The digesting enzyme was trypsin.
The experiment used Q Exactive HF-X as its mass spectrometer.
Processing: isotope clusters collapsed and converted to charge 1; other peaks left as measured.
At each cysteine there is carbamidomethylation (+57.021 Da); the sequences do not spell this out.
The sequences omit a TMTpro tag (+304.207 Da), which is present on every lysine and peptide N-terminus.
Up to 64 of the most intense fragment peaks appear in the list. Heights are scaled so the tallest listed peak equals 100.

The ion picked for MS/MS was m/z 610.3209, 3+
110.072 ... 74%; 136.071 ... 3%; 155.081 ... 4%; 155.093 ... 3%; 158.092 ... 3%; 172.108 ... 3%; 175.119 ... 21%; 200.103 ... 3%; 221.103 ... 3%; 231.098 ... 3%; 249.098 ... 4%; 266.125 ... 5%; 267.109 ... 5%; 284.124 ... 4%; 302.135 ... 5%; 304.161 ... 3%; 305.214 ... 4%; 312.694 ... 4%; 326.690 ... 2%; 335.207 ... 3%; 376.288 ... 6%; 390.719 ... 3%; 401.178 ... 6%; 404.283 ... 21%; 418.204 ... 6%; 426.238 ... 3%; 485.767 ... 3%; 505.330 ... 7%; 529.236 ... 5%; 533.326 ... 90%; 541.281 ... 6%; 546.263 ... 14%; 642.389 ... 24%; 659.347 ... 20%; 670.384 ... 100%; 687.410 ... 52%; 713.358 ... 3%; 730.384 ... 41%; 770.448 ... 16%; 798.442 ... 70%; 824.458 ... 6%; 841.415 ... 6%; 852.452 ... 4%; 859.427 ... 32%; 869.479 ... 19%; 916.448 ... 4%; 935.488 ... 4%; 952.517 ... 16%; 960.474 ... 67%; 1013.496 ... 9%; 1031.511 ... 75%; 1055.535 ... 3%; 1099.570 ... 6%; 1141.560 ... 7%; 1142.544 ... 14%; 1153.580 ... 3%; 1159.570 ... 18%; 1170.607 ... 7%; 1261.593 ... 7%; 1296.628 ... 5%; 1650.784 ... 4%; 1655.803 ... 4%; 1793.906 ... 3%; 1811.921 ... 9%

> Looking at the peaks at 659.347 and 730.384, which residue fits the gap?
Observed 71.037, residue mass 71.037, matched to alanine (A).

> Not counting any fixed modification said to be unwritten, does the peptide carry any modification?
No modification to report.

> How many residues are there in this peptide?
Number of residues: 13.

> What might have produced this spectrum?
1) VEHQATEALQNER - 0.99

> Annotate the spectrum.
110.072 (imm. H); 158.092 (y1-17); 172.108 (internal QA-28); 175.119 (y1); 200.103 (internal QA); 231.098 (internal TE); 249.098 (internal EH-18); 266.125 (internal HQ); 267.109 (internal EH); 284.124 (internal ATE-18); 302.135 (internal ATE); 304.161 (y2); 305.214 (whole tag); 326.690 (b3-18^2); 376.288 (a1); 390.719 (b4-18^2); 401.178 (y3-17); 404.283 (b1); 418.204 (y3); 426.238 (b5-18^2); 485.767 (b6^2); 505.330 (a2); 529.236 (y4-17); 533.326 (b2); 541.281 (b7-18^2); 546.263 (y4); 642.389 (a3); 659.347 (y5); 670.384 (b3); 713.358 (y6-17); 730.384 (y6); 770.448 (a4); 798.442 (b4); 841.415 (y7-18); 852.452 (b5-17); 859.427 (y7); 869.479 (b5); 952.517 (b6-18); 960.474 (y8); 1013.496 (y9-18); 1031.511 (y9); 1099.570 (b7); 1141.560 (y10-18); 1142.544 (y10-17); 1153.580 (b8-17); 1159.570 (y10); 1170.607 (b8); 1296.628 (y11)